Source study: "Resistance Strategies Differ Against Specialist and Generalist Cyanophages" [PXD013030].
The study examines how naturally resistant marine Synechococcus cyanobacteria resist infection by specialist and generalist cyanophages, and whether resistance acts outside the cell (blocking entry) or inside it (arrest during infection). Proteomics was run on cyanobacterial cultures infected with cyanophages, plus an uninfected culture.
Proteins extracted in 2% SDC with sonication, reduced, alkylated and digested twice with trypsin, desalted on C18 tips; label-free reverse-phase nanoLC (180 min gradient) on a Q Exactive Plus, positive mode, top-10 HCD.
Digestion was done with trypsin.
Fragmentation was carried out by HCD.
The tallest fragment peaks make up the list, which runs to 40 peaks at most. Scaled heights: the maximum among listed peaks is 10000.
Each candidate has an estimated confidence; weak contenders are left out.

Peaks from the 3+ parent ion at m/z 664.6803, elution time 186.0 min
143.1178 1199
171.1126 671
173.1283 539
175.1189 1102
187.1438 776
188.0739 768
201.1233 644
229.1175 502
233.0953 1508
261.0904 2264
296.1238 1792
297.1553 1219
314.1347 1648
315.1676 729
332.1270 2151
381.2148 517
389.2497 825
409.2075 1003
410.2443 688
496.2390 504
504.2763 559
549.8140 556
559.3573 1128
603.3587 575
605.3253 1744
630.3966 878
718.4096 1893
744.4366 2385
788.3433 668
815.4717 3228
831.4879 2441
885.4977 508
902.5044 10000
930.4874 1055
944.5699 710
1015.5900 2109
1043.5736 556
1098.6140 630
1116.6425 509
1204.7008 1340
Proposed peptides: {"MEAVLDEPYILLTDK[Glutaryl]K": "85%"}
Modified residues: glutarylation on K15
Elemental formula: C90H146N18O30S
Mass error: +0.9 ppm
Share of listed intensity explained: 30%
Backbone bonds with an ion: 9 of 15
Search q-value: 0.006
Measured neutral mass: 1991.019 Da
Order not shown by the fragments: M1-E2, V4-E7, P8-Y9, K15-K16
Matched peaks: 389.25 (y2) | 504.28 (y3) | 605.33 (y4) | 718.41 (y5) | 831.49 (y6) | 944.57 (y7) | 1204.70 (y9) | 261.09 (b2) | 332.13 (b3) | 788.34 (b7) | 233.10 (a2)